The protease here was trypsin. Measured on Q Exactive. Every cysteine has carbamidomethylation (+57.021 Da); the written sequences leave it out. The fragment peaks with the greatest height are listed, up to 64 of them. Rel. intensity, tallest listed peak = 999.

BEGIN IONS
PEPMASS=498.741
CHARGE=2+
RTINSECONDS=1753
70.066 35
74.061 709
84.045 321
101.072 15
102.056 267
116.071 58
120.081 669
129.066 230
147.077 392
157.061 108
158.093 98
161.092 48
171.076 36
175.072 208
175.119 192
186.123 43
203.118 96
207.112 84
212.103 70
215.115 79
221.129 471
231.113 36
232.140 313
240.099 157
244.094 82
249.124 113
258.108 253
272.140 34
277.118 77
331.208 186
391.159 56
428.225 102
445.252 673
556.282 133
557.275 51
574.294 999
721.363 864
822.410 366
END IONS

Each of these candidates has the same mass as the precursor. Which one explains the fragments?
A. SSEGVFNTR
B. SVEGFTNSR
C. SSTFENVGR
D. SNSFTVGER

(C)
b and y ions matched to peaks: 3 for A, 1 for B, 8 for C and 1 for D.

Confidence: 0.99
Peak identities: 74.061 immonium T; 84.045 immonium E-H2O; 102.056 immonium E; 120.081 immonium F; 147.077 a2; 157.061 b2-H2O; 158.093 y1-NH3; 175.072 b2; 175.119 y1; 215.115 y2-NH3; 221.129 internal-TF-CO; 231.113 internal-TF-H2O; 232.140 y2; 244.094 internal-EN; 249.124 internal-TF; 258.108 b3-H2O; 277.118 internal-FE; 331.208 y3; 391.159 internal-FEN; 428.225 y4-NH3; 445.252 y4; 556.282 y5-H2O; 574.294 y5; 721.363 y6; 822.410 y7